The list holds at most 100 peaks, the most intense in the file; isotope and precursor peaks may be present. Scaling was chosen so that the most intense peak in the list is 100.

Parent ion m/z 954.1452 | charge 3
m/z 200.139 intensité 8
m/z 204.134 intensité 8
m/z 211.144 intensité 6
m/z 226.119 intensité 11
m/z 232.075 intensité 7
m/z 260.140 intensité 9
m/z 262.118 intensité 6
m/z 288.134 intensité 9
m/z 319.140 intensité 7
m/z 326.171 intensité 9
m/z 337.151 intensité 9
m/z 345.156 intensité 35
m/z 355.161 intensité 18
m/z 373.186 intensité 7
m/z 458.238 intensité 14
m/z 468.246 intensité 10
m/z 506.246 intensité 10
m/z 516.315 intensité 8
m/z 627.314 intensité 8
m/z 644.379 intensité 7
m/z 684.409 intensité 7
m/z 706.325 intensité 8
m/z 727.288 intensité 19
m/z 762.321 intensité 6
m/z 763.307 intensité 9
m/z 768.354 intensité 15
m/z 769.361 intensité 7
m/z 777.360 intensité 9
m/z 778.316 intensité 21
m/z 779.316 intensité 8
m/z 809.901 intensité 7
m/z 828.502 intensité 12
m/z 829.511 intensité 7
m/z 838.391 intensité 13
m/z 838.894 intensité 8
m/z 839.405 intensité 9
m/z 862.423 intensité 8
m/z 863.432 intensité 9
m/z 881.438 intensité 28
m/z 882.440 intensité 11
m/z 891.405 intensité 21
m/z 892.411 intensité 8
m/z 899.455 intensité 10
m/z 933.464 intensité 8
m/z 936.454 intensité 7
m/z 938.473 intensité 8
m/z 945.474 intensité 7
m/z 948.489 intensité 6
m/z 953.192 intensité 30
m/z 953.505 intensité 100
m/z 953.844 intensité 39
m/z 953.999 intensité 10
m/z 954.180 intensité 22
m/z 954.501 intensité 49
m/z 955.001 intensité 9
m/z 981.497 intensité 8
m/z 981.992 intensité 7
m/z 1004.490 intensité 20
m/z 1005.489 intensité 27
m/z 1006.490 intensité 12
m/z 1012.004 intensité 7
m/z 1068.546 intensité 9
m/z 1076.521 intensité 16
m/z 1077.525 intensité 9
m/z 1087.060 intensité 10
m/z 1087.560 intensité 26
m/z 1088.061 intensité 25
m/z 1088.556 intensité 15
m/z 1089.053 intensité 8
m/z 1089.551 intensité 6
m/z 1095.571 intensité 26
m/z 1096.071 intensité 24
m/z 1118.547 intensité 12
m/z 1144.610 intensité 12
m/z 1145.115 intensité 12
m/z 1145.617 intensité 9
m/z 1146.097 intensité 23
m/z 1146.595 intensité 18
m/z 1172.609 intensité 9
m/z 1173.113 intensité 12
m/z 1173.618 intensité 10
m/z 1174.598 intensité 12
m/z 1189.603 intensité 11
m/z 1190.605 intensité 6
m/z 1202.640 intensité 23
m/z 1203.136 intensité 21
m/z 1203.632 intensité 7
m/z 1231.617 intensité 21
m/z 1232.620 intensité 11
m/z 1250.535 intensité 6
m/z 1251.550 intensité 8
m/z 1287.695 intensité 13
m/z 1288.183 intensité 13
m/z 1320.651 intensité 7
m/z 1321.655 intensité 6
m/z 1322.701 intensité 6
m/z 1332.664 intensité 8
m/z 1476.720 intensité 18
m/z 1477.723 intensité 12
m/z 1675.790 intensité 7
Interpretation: unknown

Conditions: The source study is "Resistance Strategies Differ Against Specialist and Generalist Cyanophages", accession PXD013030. Sample conditions: organism: Synechococcus; treatment: cyanophage infection. Digestion of the proteins employed trypsin. The fragmentation method was HCD, and the measurements were made on Q Exactive.